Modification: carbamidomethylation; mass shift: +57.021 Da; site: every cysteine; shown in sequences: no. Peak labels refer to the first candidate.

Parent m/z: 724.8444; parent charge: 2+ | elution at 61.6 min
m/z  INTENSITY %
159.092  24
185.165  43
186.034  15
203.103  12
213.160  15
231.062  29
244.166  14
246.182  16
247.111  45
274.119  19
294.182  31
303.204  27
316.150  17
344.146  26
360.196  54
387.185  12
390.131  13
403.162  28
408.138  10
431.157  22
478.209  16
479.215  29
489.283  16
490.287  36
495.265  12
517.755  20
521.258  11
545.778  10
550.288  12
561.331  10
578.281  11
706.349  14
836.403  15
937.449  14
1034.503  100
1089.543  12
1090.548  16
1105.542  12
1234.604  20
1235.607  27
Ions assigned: y5 = 521.258 | y8 +SDL = 836.403 | y9 +T = 937.449 | y10 +P = 1034.503 | y10(2+) = 517.755 | y11 +A = 1105.542 | b2 +N[Deamidated]D = 231.062 | b3 +L = 344.146 | a3 = 316.150
Sequence: N[Deamidated]DLAPTSDLSEGTK
Estimated confidence: 90%
Also possible: n/a
Modified residues: deamidation on N1
Calculated monoisotopic mass: 1447.6678 Da
Precursor mass error: +4.4 ppm
Matched intensity: 27%
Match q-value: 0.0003
Source protein: NAD(P)-binding domain-containing protein (A0A8R2R8H8)
Organism: Bombyx mori

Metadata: Organism: Bombyx mori. Recorded for this sample: material: whole animal; time: pupa, day 3 post-pupation; stage: pupa. Proteins were subjected to digestion with trypsin. Setup: Orbitrap Exploris 480, HCD.